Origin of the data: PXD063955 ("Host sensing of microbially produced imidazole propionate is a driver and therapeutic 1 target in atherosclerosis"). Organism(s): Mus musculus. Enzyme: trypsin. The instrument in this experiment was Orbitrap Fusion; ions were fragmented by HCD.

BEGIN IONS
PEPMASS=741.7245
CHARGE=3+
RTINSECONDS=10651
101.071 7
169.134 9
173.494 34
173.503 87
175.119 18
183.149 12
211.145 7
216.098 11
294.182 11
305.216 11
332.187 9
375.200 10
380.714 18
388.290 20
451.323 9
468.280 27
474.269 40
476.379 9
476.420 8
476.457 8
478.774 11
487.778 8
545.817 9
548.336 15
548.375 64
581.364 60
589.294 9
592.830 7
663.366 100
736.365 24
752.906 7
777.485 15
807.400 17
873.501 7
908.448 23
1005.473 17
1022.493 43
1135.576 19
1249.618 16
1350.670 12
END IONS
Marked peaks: b3 at 663.366, y9 at 1022.493, y4 at 474.269, y6 at 736.365, y8 at 908.448, y10 at 1135.576, y1 at 175.119, b4 2+ at 380.714, y7 at 807.400, y9-NH3 at 1005.473, y11 at 1249.618, b2 at 548.336, y12 at 1350.670, internal PL-CO at 183.149, internal TN at 216.098, b6-H2O 2+ at 478.774, cleaved tag at 305.216, y3 at 375.200, y5 at 589.294, b3 2+ at 332.187, b6 2+ at 487.778, b5 at 873.501, internal PL at 211.145, b8-NH3 2+ at 592.830
Peptide call: (tmtpro)-KDDPLTNLNTAFDVAER (low); K(tmtpro)DDPLTNLNTAFDVAER (low)
Localization is not certain.
Protein: Alpha-actinin-1 (Actn1, Q7TPR4)
Location: 198-214
Protein's organism: Mus musculus